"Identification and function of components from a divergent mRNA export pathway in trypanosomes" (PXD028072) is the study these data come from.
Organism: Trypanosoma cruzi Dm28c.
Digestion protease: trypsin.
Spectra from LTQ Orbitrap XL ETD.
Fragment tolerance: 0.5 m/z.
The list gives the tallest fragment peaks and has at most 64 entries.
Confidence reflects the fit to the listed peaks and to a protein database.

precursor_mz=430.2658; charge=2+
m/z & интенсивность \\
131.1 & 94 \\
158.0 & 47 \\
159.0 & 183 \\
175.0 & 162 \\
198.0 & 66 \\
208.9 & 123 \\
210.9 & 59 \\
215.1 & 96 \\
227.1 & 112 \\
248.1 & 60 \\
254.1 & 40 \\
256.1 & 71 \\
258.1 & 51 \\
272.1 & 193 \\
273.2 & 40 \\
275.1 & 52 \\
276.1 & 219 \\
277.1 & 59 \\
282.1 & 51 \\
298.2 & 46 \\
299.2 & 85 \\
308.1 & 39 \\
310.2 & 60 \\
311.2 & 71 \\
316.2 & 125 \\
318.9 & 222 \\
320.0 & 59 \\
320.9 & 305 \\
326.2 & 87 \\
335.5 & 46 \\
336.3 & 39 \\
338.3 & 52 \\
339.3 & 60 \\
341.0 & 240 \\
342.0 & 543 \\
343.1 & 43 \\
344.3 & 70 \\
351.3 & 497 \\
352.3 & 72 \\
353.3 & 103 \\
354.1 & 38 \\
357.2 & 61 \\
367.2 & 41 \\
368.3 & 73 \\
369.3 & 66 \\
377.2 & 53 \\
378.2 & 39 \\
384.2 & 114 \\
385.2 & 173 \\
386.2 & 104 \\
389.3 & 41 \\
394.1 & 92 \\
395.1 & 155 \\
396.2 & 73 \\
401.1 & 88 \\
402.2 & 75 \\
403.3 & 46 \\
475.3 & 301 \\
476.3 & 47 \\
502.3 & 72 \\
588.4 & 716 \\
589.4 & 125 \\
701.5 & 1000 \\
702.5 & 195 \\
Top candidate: SALINLTK
Chance of being right: 98%
Monoisotopic mass: 858.5175 Da; Precursor error: -0.5 ppm; Backbone bonds with an ion: 4 of 7; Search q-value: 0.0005; Source protein: Glycosomal membrane protein (TCDM_14211, V5BEE7); Species: Trypanosoma cruzi; Measured neutral mass: 858.517 Da; Order not fixed by the main ion series: S1-A2, N5-L6, T7-K8
Ions assigned: {"y2": 248.1, "y4": 475.3, "y5": 588.4, "y6": 701.5, "y6^2": 351.3, "b2": 159.0, "b3": 272.1, "b4": 385.2, "y3-17": 344.3, "b3-18": 254.1, "b4-18": 367.2, "a2": 131.1, "y4 13C": 476.3, "y5 13C": 589.4, "y6 13C": 702.5}